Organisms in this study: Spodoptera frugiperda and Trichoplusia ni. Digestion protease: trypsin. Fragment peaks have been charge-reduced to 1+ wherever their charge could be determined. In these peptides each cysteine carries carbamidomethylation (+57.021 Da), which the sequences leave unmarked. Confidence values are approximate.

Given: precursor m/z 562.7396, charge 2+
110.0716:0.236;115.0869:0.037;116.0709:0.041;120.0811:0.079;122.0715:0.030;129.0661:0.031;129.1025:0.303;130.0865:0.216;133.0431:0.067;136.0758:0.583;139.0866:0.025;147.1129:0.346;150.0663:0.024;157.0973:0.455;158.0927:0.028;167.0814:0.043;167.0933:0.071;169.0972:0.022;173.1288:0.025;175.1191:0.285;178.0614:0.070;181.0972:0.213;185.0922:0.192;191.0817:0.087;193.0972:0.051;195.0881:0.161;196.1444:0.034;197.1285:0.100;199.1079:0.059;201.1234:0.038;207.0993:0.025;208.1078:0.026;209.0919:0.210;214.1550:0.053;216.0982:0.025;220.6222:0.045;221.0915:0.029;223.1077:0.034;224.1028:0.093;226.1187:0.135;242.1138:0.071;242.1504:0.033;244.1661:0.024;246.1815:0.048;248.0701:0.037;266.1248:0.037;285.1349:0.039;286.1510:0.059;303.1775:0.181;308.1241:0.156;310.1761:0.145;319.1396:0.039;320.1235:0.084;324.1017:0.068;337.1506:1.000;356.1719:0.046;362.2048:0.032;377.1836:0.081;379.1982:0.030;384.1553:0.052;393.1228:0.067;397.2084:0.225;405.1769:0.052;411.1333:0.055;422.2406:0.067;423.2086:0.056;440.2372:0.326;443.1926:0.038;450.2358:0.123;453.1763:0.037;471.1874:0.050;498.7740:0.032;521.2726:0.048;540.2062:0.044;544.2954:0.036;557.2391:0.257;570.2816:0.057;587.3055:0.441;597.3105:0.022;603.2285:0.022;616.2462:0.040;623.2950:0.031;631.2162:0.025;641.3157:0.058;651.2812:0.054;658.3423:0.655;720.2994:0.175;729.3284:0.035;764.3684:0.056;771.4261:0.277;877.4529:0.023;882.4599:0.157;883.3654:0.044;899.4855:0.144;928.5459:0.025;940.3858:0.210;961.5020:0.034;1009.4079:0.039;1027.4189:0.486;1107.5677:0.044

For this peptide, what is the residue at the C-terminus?
K, that is, lysine.

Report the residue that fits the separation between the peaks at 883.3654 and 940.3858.
Gap 57.0204: glycine (G), residue mass 57.0215.

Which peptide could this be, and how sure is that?
PSGYYCSYK
How sure: near certain, 99%
Competing matches: none in contention

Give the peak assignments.
129.1025 → y1-H2O
130.0865 → y1-NH3
133.0431 → immonium C(cam)
136.0758 → immonium Y
147.1129 → y1
157.0973 → a2
167.0814 → b2-H2O
185.0922 → b2
224.1028 → b3-H2O
242.1138 → b3
308.1241 → int(SGY)
310.1761 → y2
377.1836 → a4
379.1982 → y3-H2O
384.1553 → int(GYY)
393.1228 → int(YCS-H2O)
397.2084 → y3
405.1769 → b4
411.1333 → int(YCS)
471.1874 → int(SGYY)
557.2391 → y4
720.2994 → y5
883.3654 → y6
940.3858 → y7
1009.4079 → y8-H2O
1027.4189 → y8